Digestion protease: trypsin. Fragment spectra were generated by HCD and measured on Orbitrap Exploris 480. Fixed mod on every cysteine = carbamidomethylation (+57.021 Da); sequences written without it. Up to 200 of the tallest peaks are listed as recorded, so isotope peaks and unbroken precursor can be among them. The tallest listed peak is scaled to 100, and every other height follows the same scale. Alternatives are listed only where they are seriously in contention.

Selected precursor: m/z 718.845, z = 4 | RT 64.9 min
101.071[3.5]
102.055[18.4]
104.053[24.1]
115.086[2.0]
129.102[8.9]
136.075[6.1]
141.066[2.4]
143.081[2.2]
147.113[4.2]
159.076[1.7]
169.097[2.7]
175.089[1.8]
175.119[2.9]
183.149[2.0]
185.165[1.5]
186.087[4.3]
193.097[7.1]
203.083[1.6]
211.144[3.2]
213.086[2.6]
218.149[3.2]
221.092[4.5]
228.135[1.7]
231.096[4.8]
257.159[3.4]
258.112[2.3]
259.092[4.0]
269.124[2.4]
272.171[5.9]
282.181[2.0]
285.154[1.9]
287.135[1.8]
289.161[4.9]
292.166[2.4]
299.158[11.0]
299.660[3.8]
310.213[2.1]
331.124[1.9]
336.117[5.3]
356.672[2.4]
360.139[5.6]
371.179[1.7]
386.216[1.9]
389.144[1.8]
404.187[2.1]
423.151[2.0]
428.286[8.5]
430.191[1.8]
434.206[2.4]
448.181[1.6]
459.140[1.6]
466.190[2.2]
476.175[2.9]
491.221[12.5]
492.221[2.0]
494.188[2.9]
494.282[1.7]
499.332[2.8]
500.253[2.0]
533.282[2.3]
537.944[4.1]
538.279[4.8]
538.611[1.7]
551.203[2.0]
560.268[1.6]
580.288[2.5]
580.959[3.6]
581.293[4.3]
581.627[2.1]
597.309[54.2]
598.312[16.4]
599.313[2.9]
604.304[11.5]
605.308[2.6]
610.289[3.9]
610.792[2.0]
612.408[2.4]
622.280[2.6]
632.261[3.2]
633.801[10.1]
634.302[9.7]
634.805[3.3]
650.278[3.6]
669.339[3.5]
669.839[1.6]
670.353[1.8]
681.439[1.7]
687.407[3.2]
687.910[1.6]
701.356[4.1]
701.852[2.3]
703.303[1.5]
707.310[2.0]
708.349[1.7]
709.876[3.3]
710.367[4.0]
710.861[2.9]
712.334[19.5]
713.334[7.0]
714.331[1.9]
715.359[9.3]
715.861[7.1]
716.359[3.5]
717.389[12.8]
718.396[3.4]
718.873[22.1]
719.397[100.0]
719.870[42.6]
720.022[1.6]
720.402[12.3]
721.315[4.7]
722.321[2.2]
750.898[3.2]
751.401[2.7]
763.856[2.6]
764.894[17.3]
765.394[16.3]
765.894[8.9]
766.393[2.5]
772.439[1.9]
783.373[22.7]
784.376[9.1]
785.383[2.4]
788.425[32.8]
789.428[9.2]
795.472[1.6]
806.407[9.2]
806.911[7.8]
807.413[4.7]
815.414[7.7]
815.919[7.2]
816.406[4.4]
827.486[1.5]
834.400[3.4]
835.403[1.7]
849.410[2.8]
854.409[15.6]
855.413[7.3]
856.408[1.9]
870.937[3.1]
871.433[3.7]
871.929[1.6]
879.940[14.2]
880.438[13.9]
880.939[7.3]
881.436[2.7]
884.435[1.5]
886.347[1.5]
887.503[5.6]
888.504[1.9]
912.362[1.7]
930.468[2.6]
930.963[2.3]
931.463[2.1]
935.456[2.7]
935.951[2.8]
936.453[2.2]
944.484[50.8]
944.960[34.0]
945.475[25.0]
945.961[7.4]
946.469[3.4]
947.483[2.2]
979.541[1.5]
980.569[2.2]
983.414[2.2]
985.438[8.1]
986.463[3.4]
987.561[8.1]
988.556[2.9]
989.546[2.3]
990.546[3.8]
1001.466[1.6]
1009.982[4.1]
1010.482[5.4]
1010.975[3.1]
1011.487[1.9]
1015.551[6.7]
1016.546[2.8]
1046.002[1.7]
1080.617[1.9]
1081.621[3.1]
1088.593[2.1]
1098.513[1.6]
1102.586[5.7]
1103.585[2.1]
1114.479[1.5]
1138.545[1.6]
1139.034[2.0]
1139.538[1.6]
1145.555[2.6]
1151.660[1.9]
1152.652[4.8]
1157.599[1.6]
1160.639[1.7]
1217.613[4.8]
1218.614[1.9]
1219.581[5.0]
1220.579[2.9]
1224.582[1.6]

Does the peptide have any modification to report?
No reportable modification.

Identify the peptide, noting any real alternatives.
1. YKGNEEKPCIPLVTEEMAADPNNPR	0.99

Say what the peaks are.
102.06 -> Imm-E, 104.05 -> Imm-M, 136.08 -> Imm-Y, 175.12 -> y1, 272.17 -> y2, 292.17 -> b2, 299.16 -> y5^2+, 299.66 -> y5^2+ 13C, 310.21 -> internal PLV, 356.67 -> y6^2+, 360.14 -> internal TEE, 386.22 -> y3, 500.25 -> y4, 580.29 -> y5-17, 597.31 -> y5, 598.31 -> y5 13C, 599.31 -> y5 13C2, 610.29 -> b10^2+, 610.79 -> b10^2+ 13C, 703.30 -> b6-18, 712.33 -> y6, 713.33 -> y6 13C, 715.36 -> b12^2+, 715.86 -> b12^2+ 13C, 716.36 -> b12^2+ 13C2, 721.32 -> b6, 722.32 -> b6 13C, 764.89 -> b13^2+, 765.39 -> b13^2+ 13C, 765.89 -> b13^2+ 13C2, 766.39 -> b13^2+ 13C3, 783.37 -> y7, 784.38 -> y7 13C, 785.38 -> y7 13C2, 806.41 -> b14-18^2+, 806.91 -> b14-18^2+ 13C, 807.41 -> b14-18^2+ 13C2, 815.41 -> b14^2+, 815.92 -> b14^2+ 13C, 849.41 -> b7, 854.41 -> y8, 855.41 -> y8 13C, 870.94 -> b15-18^2+, 871.43 -> b15-17^2+, 871.93 -> b15-17^2+ 13C, 879.94 -> b15^2+, 880.44 -> b15^2+ 13C, 880.94 -> b15^2+ 13C2, 881.44 -> b15^2+ 13C3, 935.46 -> b16-18^2+, 935.95 -> b16-18^2+ 13C, 936.45 -> b16-18^2+ 13C2, 1001.47 -> b17-17^2+, 1009.98 -> b17^2+, 1010.48 -> b17^2+ 13C, 1010.98 -> b17^2+ 13C2, 1219.58 -> b10, 1220.58 -> b10 13C

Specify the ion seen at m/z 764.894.
That peak, m/z 764.894, is b13^2+: the first 13 residues (YKGNEEKPCIPLV), charge 2+.

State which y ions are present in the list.
y1, y2, y3, y4, y5, y6, y7 and y8.